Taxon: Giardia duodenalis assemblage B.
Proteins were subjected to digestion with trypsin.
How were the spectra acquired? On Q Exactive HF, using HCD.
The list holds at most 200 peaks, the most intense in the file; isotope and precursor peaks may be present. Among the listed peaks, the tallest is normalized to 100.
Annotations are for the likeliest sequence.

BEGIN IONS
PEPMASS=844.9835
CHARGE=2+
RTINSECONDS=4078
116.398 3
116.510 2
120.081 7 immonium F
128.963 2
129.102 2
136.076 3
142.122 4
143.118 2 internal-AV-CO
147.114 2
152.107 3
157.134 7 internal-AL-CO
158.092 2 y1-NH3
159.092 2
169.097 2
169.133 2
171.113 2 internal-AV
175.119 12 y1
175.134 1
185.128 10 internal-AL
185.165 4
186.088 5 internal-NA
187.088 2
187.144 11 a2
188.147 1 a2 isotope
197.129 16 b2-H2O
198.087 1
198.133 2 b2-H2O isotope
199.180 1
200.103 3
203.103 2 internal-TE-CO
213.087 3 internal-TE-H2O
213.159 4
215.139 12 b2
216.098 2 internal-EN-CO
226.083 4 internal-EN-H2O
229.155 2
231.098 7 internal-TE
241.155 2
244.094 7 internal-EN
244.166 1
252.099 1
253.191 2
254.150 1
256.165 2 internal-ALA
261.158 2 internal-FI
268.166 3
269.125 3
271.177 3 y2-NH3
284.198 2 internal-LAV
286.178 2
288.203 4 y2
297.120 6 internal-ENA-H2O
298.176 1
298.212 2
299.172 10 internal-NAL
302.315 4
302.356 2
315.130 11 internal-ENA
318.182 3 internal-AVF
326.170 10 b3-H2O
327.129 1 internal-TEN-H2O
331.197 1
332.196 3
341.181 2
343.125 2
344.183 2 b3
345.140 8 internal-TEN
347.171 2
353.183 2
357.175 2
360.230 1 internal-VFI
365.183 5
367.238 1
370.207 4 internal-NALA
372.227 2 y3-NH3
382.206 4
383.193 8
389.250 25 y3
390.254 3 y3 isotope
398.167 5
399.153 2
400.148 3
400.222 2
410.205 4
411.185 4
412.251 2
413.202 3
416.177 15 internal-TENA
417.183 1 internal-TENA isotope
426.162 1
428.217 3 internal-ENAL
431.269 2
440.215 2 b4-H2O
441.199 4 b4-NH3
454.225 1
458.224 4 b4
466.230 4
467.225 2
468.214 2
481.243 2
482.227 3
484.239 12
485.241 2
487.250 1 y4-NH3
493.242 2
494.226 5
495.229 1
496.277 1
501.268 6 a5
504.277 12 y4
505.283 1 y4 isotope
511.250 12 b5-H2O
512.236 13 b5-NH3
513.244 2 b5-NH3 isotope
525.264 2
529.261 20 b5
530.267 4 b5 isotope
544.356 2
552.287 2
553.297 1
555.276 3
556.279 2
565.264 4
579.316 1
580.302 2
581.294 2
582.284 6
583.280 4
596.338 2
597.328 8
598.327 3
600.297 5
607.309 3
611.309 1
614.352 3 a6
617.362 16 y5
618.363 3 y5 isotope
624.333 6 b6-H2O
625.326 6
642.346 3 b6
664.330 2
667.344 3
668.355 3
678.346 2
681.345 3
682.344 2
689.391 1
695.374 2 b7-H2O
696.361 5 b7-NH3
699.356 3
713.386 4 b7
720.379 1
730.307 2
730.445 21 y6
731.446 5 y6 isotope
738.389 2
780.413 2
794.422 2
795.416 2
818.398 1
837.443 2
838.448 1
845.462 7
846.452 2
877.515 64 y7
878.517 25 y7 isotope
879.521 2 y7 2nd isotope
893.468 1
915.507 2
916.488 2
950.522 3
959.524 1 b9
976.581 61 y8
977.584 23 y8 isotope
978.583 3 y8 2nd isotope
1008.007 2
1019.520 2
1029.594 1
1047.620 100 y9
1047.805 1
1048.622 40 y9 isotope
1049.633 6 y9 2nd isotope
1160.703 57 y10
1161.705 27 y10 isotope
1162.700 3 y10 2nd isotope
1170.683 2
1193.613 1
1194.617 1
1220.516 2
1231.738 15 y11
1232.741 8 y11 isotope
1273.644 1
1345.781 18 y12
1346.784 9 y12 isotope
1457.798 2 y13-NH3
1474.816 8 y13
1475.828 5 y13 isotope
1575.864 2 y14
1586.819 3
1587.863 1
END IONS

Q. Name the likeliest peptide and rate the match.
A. {"LTENALAVFIIDTLR": 0.99}

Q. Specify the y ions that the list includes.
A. y1, y2, y3, y4, y5, y6, y7, y8, y9, y10, y11, y12, y13 and y14.

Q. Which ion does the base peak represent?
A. The ion at m/z 1047.620 is y9, corresponding to the last 9 residues (AVFIIDTLR), charge 1+.